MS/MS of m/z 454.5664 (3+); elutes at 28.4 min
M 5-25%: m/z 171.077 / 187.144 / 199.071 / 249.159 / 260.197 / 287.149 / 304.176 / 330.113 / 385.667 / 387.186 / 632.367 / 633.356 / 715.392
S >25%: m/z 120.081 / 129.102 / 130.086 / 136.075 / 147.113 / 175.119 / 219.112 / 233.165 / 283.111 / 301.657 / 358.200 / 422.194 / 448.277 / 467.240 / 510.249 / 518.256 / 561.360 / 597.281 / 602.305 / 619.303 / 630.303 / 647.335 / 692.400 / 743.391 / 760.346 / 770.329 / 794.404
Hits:
1. FRYYLTNQEK, near certain
Modifications: none | Error: -0.1 ppm | Cleavages seen: 6 of 9 | Measured neutral mass: 1360.677 Da | Order not fixed by the main ion series: F1-R2, N7-E9
Peak annotations:
ion	m/z
y1	147.113
y4	518.256
y5	619.303
b2	304.176
b3	467.240
b4	630.303
b5	743.391
y1-H2O	129.102
y1-NH3	130.086
y3-NH3	387.186
b2-NH3	287.149
a4	602.305
a5	715.392
imm. F	120.081
imm. Y	136.075

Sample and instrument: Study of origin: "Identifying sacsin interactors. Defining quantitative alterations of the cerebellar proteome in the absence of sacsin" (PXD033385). The study covers Homo sapiens and Mus musculus. The sample: strain: C57BL/6; material: cerebellum; genotype: wild type; extract: whole tissue lysate (8 M urea); method: Orbitrap Exploris 480. Digest: trypsin. For these spectra the fragmentation method was HCD.